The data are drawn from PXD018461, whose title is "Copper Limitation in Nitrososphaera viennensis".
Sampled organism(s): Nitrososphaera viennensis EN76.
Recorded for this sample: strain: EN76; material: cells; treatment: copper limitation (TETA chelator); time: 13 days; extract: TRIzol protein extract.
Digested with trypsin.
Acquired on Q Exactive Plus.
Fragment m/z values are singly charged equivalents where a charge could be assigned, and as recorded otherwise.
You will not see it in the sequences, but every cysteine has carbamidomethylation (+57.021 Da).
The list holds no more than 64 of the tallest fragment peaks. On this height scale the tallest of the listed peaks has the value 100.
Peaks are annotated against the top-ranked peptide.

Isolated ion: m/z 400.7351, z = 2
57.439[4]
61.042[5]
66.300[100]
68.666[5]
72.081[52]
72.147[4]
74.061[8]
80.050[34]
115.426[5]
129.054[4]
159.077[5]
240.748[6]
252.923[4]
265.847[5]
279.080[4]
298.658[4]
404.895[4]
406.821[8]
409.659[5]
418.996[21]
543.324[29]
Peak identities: 543.324 -> y5, 159.077 -> b2 +TG, 74.061 -> a1, 72.081 -> V immonium
Peptide matches:
1. TGVSALPR	good, 90%
Precursor error: +0.6 ppm; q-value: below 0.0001; Precursor neutral mass: 799.456 Da